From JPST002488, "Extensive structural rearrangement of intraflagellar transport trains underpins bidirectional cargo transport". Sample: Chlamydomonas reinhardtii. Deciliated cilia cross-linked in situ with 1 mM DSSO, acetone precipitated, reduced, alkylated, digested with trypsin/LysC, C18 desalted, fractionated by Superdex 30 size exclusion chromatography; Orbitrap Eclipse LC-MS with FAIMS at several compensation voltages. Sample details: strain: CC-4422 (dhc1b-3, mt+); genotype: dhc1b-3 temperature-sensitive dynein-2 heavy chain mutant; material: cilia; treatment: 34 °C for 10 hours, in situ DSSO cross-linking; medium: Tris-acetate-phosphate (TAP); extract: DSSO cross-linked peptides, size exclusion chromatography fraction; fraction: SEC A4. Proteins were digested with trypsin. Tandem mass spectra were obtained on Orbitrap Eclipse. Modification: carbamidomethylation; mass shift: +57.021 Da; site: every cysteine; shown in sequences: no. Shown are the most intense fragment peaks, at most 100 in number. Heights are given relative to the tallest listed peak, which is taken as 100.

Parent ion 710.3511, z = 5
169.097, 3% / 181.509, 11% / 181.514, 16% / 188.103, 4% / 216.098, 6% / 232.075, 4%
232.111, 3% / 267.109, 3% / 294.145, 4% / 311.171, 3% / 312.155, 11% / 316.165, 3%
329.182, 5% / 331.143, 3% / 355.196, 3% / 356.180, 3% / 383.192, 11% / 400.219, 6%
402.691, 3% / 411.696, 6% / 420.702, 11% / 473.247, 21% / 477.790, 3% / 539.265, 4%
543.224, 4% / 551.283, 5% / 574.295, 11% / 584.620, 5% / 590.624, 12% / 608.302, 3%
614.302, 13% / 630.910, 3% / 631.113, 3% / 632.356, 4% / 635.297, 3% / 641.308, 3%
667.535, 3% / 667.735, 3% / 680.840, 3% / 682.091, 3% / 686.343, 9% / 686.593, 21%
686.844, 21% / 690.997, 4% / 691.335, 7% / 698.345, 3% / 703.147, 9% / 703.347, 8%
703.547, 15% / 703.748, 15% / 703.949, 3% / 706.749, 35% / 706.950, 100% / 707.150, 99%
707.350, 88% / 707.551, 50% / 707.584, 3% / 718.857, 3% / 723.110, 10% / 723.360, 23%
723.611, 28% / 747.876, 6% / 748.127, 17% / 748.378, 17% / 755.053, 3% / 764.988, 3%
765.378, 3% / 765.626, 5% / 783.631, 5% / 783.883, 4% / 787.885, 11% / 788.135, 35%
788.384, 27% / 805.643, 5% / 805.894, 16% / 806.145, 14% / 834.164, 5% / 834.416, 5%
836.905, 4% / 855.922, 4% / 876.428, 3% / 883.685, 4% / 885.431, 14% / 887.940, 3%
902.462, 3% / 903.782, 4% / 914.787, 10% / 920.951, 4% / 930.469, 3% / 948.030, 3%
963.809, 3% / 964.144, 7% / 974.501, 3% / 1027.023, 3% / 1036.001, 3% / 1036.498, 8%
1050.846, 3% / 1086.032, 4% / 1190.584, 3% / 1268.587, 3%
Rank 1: QSLACVFPAFKEVTEAPGPHLAEIDEHTPNSR (99%)
Backbone bonds with an ion: 16 of 31
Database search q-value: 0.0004
Taxon: Chlamydomonas reinhardtii
Precursor neutral mass: 3546.719 Da
Order taken from the database: Q1-S2, C5-V6, P8-V13, T14-E15, P19-H20, A22-D25, P29-R32
Annotation:
* 188.10 = a2
* 216.10 = b2
* 311.17 = b3-H2O
* 312.16 = b3-NH3
* 316.17 = internal-FPA
* 329.18 = b3
* 331.14 = internal-ACV
* 356.18 = y6++
* 383.19 = b4-NH3
* 400.22 = b4
* 411.70 = y7-H2O++
* 420.70 = y7++
* 473.25 = y4
* 539.27 = y14+++
* 543.22 = b5-NH3
* 574.30 = y5
* 590.62 = y16+++
* 614.30 = y17+++
* 641.31 = b6-H2O
* 680.84 = b12-H2O++
* 691.00 = y19+++
* 691.34 = y12++
* 706.75 = precursor-H2O^5
* 706.95 = precursor-NH3^5
* 707.15 = precursor-NH3^5 M+1
* 707.35 = precursor-NH3^5 M+2
* 707.55 = precursor-NH3^5 M+3
* 836.91 = y15++
* 876.43 = y16-H2O++
* 885.43 = y16++
* 914.79 = y25+++
* 920.95 = y17++
* 963.81 = y26+++
* 964.14 = y26+++ M+1
* 1036.00 = y19++
* 1268.59 = y11